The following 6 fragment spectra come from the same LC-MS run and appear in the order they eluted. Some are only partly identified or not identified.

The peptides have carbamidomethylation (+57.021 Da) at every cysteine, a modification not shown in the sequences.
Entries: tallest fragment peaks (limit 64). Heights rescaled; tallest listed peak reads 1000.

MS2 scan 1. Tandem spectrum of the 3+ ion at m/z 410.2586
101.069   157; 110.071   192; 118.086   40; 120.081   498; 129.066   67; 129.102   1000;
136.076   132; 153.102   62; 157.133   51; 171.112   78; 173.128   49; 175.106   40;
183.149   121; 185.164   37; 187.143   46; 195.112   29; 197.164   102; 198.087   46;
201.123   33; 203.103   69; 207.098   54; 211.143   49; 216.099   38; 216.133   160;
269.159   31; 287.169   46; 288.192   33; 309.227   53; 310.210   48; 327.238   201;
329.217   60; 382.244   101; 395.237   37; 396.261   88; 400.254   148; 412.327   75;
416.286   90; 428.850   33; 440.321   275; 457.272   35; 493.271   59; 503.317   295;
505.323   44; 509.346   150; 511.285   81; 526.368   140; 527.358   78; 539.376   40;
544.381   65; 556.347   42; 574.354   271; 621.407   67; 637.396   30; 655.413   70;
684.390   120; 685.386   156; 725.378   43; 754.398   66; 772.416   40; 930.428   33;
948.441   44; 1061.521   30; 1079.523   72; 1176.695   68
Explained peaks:
- y1, 118.086
- y2, 175.106
- b2-NH3, 211.143
- int(ASK-H2O), 269.159
- int(ASK), 287.169
- y3, 288.192
- b3-H2O, 309.227
- b3-NH3, 310.210
- b3, 327.238
- int(SKL), 329.217
- int(ASKL), 400.254
- a4, 412.327
- y4, 416.286
- b4, 440.321
- y5, 503.317
- b5-H2O, 509.346
- b5, 527.358
- b11^2, 556.347
- y6, 574.354
- b6-H2O, 637.396
- b6, 655.413
- y7-NH3, 685.386
- y8-NH3, 772.416
What it could be:
1. KVVLSQASKLGV - 99%
Intensity explained: 35%

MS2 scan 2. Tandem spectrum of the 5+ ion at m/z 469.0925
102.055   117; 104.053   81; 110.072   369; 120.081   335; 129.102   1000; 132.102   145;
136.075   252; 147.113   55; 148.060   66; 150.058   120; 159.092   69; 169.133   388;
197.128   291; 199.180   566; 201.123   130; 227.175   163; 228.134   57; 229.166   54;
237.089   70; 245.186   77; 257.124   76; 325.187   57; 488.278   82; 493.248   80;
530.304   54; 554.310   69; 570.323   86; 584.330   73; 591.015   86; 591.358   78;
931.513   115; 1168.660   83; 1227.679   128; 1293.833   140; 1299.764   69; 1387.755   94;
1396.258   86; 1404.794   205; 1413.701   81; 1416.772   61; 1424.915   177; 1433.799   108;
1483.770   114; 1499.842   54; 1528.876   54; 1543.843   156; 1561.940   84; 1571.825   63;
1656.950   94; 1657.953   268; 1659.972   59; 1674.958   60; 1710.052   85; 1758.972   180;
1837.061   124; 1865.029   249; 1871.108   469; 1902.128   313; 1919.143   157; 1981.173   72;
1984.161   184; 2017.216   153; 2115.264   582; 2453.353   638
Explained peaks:
- H immonium, 110.072
- y1, 132.102
- a2, 199.180
- b2, 227.175
- y2, 245.186
- int(PVQ), 325.187
- y12, 1424.915
- y16-NH3, 1902.128
- y16, 1919.143
- b17, 1984.161
- y18, 2115.264
What it could be:
1. LIPVQTQHPIRKGLHHKILL - 90%
Intensity explained: 26%

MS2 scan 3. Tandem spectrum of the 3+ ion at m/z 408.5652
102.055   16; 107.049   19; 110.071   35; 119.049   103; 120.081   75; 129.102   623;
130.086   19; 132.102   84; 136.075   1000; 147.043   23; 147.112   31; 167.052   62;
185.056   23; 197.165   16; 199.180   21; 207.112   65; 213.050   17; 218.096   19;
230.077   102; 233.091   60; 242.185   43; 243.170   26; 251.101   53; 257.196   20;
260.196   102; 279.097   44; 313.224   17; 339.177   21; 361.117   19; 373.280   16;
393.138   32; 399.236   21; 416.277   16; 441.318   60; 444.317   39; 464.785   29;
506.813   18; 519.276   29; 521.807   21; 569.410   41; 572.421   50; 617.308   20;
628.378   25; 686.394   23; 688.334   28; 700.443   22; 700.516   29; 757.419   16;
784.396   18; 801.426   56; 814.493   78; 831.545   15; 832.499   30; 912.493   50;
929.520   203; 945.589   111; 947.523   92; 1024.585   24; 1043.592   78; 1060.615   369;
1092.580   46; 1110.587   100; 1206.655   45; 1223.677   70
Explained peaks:
- y1, 132.102
- Y immonium, 136.075
- int(DN), 230.077
- y2-H2O, 242.185
- y2-NH3, 243.170
- a2, 251.101
- int(KK), 257.196
- y2, 260.196
- b2, 279.097
- int(KAL), 313.224
- int(DNM), 361.117
- y3, 373.280
- b3, 393.138
- y7^2, 416.277
- int(KKAL), 441.318
- y4, 444.317
- y8-NH3^2, 464.785
- y9-H2O^2, 521.807
- y7, 831.545
- y8, 945.589
- y9-NH3, 1043.592
- y9, 1060.615
- b9, 1092.580
- p, 1223.677
What it could be:
1. YDNMKKALKL - 99%
Intensity explained: 52%

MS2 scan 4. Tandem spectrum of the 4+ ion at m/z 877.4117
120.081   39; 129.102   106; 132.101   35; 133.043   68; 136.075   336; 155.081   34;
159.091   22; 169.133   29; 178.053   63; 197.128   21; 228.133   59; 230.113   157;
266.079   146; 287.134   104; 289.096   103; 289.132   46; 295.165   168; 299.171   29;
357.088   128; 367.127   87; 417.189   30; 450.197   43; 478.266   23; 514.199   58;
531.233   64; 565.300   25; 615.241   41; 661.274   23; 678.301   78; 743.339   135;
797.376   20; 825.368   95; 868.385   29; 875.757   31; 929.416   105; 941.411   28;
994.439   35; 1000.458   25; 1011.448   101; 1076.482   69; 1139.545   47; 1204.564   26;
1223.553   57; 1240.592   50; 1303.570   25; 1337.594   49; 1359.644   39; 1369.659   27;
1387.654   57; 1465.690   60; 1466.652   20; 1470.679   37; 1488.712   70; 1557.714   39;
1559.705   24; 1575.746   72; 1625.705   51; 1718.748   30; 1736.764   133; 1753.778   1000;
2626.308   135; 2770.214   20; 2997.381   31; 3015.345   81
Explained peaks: -
What it could be: no peptide assigned

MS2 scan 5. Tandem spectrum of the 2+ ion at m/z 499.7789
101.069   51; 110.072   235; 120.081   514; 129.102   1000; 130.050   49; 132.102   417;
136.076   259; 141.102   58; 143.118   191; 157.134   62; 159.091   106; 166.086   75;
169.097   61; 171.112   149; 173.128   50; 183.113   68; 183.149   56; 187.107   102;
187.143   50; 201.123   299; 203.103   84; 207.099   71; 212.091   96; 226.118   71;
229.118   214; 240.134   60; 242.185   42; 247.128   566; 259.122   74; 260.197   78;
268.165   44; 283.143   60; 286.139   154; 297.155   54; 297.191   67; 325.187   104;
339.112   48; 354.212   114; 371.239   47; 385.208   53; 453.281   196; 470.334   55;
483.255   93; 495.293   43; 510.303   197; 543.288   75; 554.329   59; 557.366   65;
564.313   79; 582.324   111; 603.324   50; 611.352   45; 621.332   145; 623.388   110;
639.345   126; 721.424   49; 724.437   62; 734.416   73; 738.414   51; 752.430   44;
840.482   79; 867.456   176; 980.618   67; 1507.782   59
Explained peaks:
- b1, 130.050
- y1, 132.102
- int(GPA), 226.118
- y2-H2O, 229.118
- b2-H2O, 240.134
- y2, 247.128
- int(PAV), 268.165
- int(GID), 286.139
- b3-H2O, 297.155
- int(GPAV), 325.187
- int(KGPA), 354.212
- int(VGID), 385.208
- b5, 483.255
- a6, 554.329
- b6-H2O, 564.313
- b6, 582.324
- a7, 611.352
- b7-H2O, 621.332
- b7, 639.345
- a8, 724.437
- b8-H2O, 734.416
- b8, 752.430
- b9, 867.456
What it could be:
1. [Acetyl]-SKGPAVGIDL - 95%
Intensity explained: 36%

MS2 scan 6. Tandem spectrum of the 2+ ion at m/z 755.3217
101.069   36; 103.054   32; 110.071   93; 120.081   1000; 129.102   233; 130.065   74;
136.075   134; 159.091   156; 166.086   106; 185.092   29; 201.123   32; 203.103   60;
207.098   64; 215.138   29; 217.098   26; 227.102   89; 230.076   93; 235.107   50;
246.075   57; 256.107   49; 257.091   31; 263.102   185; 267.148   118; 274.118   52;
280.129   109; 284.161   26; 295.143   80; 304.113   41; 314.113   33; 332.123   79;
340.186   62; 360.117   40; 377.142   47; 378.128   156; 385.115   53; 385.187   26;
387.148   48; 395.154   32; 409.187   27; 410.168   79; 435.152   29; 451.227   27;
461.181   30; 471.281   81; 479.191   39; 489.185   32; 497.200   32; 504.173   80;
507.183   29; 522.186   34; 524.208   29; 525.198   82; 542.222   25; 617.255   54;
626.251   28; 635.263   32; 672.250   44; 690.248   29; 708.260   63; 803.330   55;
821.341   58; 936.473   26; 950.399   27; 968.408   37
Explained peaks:
- F immonium, 120.081
- W immonium, 159.091
- y1, 166.086
- int(DN), 230.076
- b2-H2O, 256.107
- y2-NH3, 263.102
- int(FF-CO), 267.148
- b2, 274.118
- y2, 280.129
- int(FF), 295.143
- int(TSD), 304.113
- y3-H2O, 377.142
- y3-NH3, 378.128
- b3-H2O, 387.148
- y3, 395.154
- int(FFD), 410.168
- int(MTSD), 435.152
- y4-H2O, 524.208
- y4-NH3, 525.198
- y4, 542.222
- b6-H2O, 690.248
- b6, 708.260
- b7-H2O, 803.330
- b7, 821.341
- b8-H2O, 950.399
- b8, 968.408
What it could be:
1. WSMTSDIFFDNF - 99%
Intensity explained: 58%

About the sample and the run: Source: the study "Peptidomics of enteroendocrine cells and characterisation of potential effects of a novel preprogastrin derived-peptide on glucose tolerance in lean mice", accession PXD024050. The biological material was derived from Mus musculus. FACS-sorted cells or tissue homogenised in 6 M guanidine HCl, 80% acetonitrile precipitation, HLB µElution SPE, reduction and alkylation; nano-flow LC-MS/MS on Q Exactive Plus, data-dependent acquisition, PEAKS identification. The samples were not digested with a protease.